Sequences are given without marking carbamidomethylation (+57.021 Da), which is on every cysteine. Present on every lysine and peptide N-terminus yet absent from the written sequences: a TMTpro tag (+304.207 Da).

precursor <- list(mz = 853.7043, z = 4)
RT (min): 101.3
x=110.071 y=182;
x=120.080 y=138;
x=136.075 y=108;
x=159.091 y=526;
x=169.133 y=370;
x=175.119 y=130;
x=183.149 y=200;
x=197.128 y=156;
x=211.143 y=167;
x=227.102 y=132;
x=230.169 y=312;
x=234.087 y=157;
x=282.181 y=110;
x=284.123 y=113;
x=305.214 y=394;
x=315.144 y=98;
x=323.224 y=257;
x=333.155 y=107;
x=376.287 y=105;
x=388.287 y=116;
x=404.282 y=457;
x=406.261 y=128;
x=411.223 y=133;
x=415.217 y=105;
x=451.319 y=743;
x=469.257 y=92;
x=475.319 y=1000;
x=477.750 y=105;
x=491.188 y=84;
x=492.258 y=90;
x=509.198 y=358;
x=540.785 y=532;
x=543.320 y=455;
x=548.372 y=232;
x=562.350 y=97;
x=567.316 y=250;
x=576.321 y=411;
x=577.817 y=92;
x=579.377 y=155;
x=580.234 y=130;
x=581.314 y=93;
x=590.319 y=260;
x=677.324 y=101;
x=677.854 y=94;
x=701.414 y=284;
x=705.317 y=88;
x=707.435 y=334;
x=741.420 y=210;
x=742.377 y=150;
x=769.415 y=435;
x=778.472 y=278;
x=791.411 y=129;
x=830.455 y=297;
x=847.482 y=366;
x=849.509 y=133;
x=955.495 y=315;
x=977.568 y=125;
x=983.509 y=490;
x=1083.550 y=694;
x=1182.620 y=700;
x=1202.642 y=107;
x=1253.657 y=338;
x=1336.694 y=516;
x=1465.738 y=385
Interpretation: THPEWQVATEPIAEWQNIQAAGAQK
P(correct): 99%
Modified residues: only the fixed ones | Monoisotopic mass: 3410.7868 Da | Intensity explained: 50% | Bond coverage: 15 of 24 | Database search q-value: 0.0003 | Taxon: Mus musculus | Precursor neutral mass: 3410.788 Da
Marked peaks: y1 451.32; b7 1182.62; b6 1083.55; Imm-W 159.09; b9-H2O 1336.69; b2 543.32; b4 769.42; intact tag 305.21; b10-H2O 1465.74; b8 1253.66; y4 707.44; b5 955.50; y5 778.47; a4 741.42; internal PI-CO 183.15; Imm-H 110.07; internal PI 211.14; y2 579.38; b10++ 742.38; y6 849.51; internal EPIA 411.22; internal PE 227.10; b1 406.26; y7 977.57; internal PIA 282.18; internal WQ 315.14; y2-NH3 562.35; b9++ 677.85

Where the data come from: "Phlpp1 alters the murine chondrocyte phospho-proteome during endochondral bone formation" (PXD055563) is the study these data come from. Sample organism: Mus musculus. The study asks whether the phosphatases Phlpp1 and Phlpp2 regulate endochondral ossification and how their loss changes chondrocyte signaling. Chondrocytes from wild type, Phlpp1-/-, Phlpp2-/- and Phlpp1/2 double knockout mice were profiled by TMTpro-multiplexed total and phospho-proteomics, alongside transcriptomics. Conditions of this sample: material: chondrocytes; extract: total protein (unenriched); fraction: 02. Protein digestion was performed with trypsin. Instrument of acquisition: Orbitrap Fusion Lumos.